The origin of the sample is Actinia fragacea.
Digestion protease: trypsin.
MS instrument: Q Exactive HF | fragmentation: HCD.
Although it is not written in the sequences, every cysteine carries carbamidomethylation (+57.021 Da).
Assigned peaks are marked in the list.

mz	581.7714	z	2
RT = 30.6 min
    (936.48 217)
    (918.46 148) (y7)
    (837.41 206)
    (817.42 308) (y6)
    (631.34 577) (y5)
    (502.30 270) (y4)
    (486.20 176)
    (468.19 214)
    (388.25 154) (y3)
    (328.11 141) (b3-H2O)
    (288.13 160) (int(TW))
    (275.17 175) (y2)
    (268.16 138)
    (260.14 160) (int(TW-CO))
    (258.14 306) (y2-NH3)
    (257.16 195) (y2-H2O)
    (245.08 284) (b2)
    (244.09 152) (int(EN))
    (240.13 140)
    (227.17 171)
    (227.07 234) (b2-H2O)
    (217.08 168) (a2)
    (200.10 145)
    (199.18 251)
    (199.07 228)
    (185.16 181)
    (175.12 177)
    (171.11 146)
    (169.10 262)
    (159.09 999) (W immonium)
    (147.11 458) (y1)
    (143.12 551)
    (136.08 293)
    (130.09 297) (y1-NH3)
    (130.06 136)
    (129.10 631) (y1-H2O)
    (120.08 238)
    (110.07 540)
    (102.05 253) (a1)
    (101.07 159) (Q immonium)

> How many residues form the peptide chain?
9 residues long.

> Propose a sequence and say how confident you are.
EDTWENLQK
Match confidence: confident